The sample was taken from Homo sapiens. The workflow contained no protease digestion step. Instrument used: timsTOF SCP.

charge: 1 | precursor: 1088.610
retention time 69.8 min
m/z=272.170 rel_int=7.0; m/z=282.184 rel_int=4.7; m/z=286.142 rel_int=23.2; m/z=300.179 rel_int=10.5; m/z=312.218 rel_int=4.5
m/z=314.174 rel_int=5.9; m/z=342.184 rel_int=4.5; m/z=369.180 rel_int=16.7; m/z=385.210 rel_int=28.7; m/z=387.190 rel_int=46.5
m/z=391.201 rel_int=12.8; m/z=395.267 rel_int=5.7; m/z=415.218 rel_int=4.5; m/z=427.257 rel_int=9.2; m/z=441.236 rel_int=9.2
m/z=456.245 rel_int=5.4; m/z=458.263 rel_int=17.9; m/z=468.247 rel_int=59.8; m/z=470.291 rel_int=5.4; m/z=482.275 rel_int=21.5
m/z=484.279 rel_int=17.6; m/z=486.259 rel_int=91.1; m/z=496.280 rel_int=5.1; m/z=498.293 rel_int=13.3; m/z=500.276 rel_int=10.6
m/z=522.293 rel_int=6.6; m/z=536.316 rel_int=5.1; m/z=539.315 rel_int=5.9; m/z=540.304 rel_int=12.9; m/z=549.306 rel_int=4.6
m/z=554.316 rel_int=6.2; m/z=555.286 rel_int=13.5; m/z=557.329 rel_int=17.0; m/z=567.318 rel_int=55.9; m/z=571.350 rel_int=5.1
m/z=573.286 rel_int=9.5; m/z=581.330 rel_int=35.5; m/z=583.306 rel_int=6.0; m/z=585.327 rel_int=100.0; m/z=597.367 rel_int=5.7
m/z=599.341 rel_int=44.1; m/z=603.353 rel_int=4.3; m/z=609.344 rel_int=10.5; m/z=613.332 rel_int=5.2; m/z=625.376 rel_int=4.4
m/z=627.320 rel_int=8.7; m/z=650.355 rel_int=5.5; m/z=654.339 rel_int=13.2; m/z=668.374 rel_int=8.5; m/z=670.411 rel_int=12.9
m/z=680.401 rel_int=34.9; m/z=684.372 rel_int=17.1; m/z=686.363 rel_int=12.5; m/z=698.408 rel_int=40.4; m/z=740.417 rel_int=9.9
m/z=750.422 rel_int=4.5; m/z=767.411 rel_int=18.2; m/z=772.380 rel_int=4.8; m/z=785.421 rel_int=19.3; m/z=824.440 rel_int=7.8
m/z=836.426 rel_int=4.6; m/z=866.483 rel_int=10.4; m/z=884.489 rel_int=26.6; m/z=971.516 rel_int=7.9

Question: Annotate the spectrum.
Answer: y_3 +WSV 391.20; y_5 +VL 603.35; b_4 387.19; b_5 +V 486.26; b_6 +V 585.33; b_7 +L 698.41; b_8 +W 884.49; b_9 +S 971.52; b_5-18 468.25; b_6-18 567.32; b_7-18 680.40; b_8-18 866.48; a_5 458.26; a_6 557.33; a_7 670.41; int(VAD) 286.14; int(DVV) 314.17; int(VADV) 385.21; int(DVVL) 427.26

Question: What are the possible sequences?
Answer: TVADVVLWSV
Probability correct: 99%